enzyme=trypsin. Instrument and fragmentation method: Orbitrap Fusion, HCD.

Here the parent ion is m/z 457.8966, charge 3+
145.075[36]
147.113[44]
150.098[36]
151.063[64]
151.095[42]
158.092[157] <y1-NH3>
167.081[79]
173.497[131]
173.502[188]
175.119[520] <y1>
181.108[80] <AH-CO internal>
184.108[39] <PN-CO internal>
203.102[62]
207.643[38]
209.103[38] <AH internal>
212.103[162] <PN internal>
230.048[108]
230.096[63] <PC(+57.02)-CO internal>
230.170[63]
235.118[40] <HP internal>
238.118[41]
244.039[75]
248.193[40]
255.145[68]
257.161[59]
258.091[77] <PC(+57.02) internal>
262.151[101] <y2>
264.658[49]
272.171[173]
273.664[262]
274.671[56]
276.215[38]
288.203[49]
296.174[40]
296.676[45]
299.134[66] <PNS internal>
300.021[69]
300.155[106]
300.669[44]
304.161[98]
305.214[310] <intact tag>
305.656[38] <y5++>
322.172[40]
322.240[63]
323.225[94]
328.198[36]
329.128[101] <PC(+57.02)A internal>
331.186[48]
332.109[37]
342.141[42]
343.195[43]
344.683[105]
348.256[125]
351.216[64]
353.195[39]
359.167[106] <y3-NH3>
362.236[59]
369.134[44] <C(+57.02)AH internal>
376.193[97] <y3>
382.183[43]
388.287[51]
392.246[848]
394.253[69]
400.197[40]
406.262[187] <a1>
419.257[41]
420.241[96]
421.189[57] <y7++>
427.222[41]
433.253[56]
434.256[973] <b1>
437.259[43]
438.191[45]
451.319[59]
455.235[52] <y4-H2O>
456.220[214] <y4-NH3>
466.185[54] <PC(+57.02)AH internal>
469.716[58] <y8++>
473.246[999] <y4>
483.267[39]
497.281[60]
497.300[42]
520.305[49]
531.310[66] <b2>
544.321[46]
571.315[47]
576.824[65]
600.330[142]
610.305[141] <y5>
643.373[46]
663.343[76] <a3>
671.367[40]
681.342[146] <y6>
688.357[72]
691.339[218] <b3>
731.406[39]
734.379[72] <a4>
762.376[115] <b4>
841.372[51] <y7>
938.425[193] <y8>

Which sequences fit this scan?
(+304.21)-EPC(+57.02)AHPNSR (99%)